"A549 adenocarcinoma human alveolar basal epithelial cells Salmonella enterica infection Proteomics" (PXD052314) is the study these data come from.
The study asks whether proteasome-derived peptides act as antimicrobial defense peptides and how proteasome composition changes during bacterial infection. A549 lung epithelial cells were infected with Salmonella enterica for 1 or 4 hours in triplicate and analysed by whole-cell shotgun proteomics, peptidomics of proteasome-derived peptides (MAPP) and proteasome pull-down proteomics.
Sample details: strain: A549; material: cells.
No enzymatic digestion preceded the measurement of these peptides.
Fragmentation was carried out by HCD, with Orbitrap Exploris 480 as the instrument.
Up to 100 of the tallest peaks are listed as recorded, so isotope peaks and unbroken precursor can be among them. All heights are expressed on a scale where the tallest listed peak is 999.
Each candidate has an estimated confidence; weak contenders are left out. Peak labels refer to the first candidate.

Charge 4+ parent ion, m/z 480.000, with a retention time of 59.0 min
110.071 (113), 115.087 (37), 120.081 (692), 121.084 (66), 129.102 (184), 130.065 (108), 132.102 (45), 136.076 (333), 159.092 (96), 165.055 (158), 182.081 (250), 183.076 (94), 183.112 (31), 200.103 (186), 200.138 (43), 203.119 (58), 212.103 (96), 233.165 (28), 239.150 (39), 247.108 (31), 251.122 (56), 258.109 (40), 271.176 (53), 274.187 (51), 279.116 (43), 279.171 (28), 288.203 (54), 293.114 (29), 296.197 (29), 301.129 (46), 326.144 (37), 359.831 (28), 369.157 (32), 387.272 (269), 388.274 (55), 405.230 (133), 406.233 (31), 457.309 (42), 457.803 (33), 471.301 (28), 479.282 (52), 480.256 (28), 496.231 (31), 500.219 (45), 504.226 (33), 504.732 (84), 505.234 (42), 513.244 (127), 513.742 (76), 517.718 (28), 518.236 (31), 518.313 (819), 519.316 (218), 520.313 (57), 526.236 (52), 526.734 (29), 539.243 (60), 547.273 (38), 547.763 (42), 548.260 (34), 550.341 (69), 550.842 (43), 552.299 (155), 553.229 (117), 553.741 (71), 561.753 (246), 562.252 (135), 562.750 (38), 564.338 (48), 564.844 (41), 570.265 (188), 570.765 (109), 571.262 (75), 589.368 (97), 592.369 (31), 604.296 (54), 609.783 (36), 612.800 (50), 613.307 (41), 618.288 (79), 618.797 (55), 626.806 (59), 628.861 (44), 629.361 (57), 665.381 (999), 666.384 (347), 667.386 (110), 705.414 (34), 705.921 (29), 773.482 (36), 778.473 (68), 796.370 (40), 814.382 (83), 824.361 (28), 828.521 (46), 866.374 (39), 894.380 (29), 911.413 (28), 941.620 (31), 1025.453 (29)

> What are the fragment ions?
132.102 -> y1 +L | 288.203 -> y2 +R | 387.272 -> y3 +V | 518.313 -> y4 +M | 665.381 -> y5 +F | 200.103 -> b2 +AQ | 814.382 -> b7 | 513.244 -> b9^2 +PN | 570.265 -> b10^2 +N | 626.806 -> b11^2 +L | 271.176 -> y2-NH3 | 183.076 -> b2-NH3 | 796.370 -> b7-H2O | 504.732 -> b9-NH3^2 | 561.753 -> b10-NH3^2 | 618.288 -> b11-NH3^2 | 200.138 -> int. AK | 212.103 -> int. PN | 251.122 -> int. FM-CO | 279.116 -> int. FM | 301.129 -> int. YH | 326.144 -> int. PNN | 110.071 -> immonium H | 120.081 -> immonium F | 136.076 -> immonium Y | 121.084 -> immonium F 13C | 388.274 -> y3 13C | 505.234 -> b9-NH3^2 13C | 513.742 -> b9^2 13C | 519.316 -> y4 13C | 562.252 -> b10-NH3^2 13C | 562.750 -> b10-NH3^2 13C2 | 570.765 -> b10^2 13C | 571.262 -> b10^2 13C2 | 666.384 -> y5 13C | 667.386 -> y5 13C2

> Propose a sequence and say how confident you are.
AQYHAKDPNNLFMVRL (99%)